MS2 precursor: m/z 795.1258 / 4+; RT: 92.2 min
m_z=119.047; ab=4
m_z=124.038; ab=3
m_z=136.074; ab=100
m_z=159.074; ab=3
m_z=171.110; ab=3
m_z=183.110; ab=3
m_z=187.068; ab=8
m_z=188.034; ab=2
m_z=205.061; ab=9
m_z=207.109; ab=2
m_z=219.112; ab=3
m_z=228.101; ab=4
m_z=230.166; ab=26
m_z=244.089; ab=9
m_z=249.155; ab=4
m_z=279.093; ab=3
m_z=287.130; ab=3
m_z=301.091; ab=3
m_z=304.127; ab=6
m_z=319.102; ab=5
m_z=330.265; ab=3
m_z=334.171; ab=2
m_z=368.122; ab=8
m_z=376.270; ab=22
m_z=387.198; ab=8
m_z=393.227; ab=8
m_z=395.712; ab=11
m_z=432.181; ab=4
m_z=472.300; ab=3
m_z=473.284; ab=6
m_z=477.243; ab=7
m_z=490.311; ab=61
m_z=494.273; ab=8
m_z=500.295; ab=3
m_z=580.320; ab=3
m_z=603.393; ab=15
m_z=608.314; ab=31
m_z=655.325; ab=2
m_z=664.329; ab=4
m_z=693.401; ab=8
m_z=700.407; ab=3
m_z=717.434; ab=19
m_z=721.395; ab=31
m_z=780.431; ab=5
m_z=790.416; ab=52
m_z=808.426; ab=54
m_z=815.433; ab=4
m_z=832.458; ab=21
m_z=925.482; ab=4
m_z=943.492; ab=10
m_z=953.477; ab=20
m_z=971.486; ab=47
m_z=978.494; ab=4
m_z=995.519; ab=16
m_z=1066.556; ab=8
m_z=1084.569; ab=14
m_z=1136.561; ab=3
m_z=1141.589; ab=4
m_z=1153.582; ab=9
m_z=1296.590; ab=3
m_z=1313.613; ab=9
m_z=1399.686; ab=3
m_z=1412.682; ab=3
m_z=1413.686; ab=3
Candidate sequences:
#1 [+229.1629]-YTNLSYIGEGAYGM[+15.9949]VC[+57.0215]SAYDNLNK[+229.1629] [99%]
Chemical formula: C134[13C]8H215N31[15N]2O45S2
Monoisotopic mass: 3176.5200 Da
Error: -14.4 ppm
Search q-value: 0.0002
Precursor neutral mass: 3176.474 Da
Order not fixed by the main ion series: E9-M14
Annotation:
ion	m/z
immonium Y	136.074
int(SA)	159.074
int(IG)	171.110
int(GE)	187.068
int(GM[+15.9949])	205.061
tag ion	230.166
int(GEG)	244.089
int(YD)	279.093
int(C[+57.0215]SA-18)	301.091
int(GM[+15.9949]V)	304.127
int(C[+57.0215]SA)	319.102
int(YIG)	334.171
int(YGM[+15.9949])	368.122
y1	376.270
b1	393.227
y2-18	472.300
y2-17	473.284
y2	490.311
b2	494.273
a3	580.320
y3	603.393
b3	608.314
a4	693.401
y4-17	700.407
y4	717.434
b4	721.395
a5	780.431
b5-18	790.416
b5	808.426
y5-17	815.433
y5	832.458
a6	943.492
b6-18	953.477
b6	971.486
y6-17	978.494
y6	995.519
y7	1066.556
b7	1084.569
y8-17	1136.561
b8	1141.589
y8	1153.582
y9-17	1296.590
y9	1313.613
y10	1412.682
y10 M+1	1413.686

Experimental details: This sample is of Mus musculus origin. Enzymatic digestion was performed using trypsin. The mass spectrometer used was Orbitrap Exploris 240, with HCD as the fragmentation method.